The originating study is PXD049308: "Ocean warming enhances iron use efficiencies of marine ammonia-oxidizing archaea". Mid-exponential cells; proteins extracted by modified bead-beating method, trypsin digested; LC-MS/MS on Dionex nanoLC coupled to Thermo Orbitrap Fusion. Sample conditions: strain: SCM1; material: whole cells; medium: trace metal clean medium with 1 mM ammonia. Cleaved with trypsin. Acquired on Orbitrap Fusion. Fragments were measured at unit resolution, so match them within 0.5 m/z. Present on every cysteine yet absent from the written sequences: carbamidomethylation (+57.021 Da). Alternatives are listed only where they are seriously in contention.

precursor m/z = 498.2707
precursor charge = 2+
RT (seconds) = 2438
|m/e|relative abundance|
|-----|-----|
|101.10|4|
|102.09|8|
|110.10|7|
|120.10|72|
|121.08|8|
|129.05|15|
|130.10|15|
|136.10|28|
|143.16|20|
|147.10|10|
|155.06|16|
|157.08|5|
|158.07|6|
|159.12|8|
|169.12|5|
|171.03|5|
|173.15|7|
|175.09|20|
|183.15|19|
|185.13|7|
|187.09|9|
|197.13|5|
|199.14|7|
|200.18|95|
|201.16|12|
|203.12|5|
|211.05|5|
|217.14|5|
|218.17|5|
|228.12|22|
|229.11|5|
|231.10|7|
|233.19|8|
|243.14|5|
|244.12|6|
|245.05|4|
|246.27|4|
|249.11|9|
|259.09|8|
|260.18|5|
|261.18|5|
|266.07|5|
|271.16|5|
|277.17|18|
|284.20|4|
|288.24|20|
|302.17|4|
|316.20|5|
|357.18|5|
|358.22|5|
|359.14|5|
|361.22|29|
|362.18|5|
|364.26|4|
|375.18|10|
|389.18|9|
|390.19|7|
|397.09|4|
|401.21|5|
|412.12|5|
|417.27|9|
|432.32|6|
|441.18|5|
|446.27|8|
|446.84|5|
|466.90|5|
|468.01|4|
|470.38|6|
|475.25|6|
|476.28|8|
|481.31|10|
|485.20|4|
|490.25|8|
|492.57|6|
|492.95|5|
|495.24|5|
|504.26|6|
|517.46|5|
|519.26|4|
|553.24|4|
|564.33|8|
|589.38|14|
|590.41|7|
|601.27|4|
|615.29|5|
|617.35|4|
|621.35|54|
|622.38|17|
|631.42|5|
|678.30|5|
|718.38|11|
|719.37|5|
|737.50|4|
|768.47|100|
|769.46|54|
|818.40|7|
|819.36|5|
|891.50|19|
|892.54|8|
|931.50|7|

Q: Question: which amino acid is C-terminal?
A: R, that is, arginine.

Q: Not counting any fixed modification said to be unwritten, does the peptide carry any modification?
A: No, none to report.

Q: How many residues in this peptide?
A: Number of residues: 8.

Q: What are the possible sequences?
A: NLFGFEIR (near certain, 99%)

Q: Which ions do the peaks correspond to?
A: 120.10 immonium F, 157.08 y1-H2O, 158.07 y1-NH3, 175.09 y1, 200.18 a2, 211.05 b2-NH3, 228.12 b2, 271.16 y2-NH3, 288.24 y2, 357.18 b3-H2O, 358.22 b3-NH3, 375.18 b3, 417.27 y3, 432.32 b4, 564.33 y4, 621.35 y5, 622.38 y5 13C, 768.47 y6, 769.46 y6 13C